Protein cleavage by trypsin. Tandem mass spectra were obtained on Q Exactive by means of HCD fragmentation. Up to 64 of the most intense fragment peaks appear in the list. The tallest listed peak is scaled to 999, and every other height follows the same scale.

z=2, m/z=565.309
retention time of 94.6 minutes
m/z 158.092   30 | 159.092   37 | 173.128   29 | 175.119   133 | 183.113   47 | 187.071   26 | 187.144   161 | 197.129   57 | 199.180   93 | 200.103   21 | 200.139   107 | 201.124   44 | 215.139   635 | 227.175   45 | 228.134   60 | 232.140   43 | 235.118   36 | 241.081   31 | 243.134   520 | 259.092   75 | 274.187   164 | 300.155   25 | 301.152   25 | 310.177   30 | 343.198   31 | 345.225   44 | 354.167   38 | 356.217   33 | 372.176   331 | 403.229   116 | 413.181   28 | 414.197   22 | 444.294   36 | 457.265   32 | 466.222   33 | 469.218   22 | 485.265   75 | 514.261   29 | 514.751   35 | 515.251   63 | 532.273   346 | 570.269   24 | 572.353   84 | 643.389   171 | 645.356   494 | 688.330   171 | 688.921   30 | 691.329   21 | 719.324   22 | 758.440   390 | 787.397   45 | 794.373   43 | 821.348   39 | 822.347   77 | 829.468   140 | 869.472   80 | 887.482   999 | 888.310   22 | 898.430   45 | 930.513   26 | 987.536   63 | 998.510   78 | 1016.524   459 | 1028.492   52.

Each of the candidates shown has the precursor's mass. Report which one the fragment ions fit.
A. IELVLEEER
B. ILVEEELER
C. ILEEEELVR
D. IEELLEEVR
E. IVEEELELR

Answer: D
Matched b and y ions: 5 for A, 3 for B, 7 for C, 11 for D and 2 for E.

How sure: 99%
Matched peaks:
| m/z | ion |
|---|---|
| 887.482 | y7 |
| 215.139 | a2 |
| 243.134 | b2 |
| 645.356 | y5 |
| 1016.524 | y8 |
| 758.440 | y6 |
| 532.273 | y4 |
| 372.176 | b3 |
| 274.187 | y2 |
| 175.119 | y1 |
| 403.229 | y3 |
| 199.180 | internal LL-28 |
| 869.472 | y7-18 |
| 998.510 | y8-18 |
| 485.265 | b4 |
| 259.092 | internal EE |
| 227.175 | internal LL |
| 354.167 | b3-18 |
| 356.217 | internal ELL |
| 457.265 | a4 |
| 241.081 | internal EE-18 |
| 158.092 | y1-17 |
| 514.261 | y4-18 |
Probably co-isolated: AAGTWAQVLGR [z=2] - b3 200.103, y2 232.140, b4 301.152, y3 345.225, y4 444.294, y5 572.353, y6 643.389, y7 829.468, y8 930.513, y9 987.536